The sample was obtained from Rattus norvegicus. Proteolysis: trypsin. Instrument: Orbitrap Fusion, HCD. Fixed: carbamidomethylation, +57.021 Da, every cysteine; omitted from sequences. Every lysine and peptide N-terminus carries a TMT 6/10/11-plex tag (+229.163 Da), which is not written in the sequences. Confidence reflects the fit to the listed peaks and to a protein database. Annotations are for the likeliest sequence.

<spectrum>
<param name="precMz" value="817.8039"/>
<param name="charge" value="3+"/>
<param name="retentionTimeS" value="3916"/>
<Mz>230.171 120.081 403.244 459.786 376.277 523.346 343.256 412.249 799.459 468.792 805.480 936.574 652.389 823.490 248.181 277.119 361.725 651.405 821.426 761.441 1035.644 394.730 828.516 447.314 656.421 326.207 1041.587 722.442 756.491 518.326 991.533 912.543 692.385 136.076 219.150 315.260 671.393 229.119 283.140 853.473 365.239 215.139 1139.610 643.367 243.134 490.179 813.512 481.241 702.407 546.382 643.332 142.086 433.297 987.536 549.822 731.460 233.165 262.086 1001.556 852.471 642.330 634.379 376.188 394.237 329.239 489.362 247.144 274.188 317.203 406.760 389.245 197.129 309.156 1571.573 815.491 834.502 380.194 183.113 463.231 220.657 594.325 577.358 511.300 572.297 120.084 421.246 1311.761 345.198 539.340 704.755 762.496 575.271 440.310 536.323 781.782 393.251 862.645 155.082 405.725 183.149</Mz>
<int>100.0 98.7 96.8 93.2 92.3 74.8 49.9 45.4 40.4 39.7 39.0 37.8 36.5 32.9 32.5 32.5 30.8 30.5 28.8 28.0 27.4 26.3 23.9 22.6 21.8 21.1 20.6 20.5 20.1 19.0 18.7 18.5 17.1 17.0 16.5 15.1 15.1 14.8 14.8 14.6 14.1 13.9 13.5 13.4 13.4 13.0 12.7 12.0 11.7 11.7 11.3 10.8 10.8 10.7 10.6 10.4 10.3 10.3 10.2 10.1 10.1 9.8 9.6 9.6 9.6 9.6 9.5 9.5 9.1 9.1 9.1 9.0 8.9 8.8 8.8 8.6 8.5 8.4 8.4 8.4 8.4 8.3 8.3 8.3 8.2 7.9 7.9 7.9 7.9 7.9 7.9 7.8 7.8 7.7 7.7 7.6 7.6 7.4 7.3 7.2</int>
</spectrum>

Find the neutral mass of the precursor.
2450.390 Da, from (m/z − 1.00728) × 3.

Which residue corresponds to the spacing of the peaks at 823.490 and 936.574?
The spacing of 113.084 matches leucine or isoleucine (L/I), whose residue mass is 113.084.

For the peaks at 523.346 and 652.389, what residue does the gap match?
The gap amounts to 129.043; the matching residue is glutamate (E) at residue mass 129.043.

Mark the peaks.
376.277: y1+ | 523.346: y2+ | 652.389: y3+ | 799.459: y4+ | 912.543: y5+ | 1041.587: y6+ | 343.256: b1+ | 440.310: b2+ | 651.405: b4+ | 722.442: b5+ | 823.490: b6+ | 936.574: b7+ | 1035.644: b8+ | 1311.761: b10+ | 634.379: b4-NH3+ | 805.480: b6-H2O+ | 315.260: a1+ | 283.140: internal PNA | 309.156: internal PPN | 376.188: internal VFE | 380.194: internal PPNA | 481.241: internal PPNAT | 594.325: internal PPNATL | 120.081: immonium F | 230.171: cleaved tag

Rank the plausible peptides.
IPPNATLVFEVELFEFK, firm

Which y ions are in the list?
y1, y2, y3, y4, y5 and y6.

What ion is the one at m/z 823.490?
You are looking at b6+ at m/z 823.490, which corresponds to the first 6 residues (IPPNAT), charge 1+.